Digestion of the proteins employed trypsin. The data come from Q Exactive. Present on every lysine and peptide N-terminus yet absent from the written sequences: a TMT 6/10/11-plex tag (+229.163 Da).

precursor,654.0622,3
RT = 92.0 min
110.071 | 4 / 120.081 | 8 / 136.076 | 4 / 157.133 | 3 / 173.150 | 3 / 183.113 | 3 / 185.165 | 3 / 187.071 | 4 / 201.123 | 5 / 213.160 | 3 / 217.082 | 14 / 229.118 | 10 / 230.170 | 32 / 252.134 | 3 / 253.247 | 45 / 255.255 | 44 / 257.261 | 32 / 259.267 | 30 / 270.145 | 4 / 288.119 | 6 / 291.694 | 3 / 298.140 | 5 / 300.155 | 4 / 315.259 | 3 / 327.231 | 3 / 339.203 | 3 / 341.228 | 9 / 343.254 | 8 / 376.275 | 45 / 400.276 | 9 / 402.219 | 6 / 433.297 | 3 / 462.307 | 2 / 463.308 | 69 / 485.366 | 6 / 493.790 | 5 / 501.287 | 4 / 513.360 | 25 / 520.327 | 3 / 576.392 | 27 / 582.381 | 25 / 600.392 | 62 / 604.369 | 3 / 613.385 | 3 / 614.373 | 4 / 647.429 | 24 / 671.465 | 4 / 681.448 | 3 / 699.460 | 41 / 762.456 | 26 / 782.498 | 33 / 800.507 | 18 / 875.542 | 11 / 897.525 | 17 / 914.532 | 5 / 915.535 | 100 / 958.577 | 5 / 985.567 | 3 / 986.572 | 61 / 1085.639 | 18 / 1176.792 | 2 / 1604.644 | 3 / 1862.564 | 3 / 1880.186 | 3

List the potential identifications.
LGLSVTDAVIDALSK, firm, 99%

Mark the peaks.
376.275 y1; 463.308 y2; 576.392 y3; 647.429 y4; 762.456 y5; 875.542 y6; 343.254 b1; 400.276 b2; 513.360 b3; 600.392 b4; 699.460 b5; 800.507 b6; 915.535 b7; 986.572 b8; 1085.639 b9; 582.381 b4-H2O; 681.448 b5-H2O; 782.498 b6-H2O; 897.525 b7-H2O; 315.259 a1; 485.366 a3; 671.465 a5; 958.577 a8; 183.113 int(LS-H2O); 185.165 int(VI-CO); 187.071 int(DA); 201.123 int(LS); 213.160 int(VI); 217.082 int(TD); 229.118 int(ID); 288.119 int(TDA); 300.155 int(IDA); 230.170 whole tag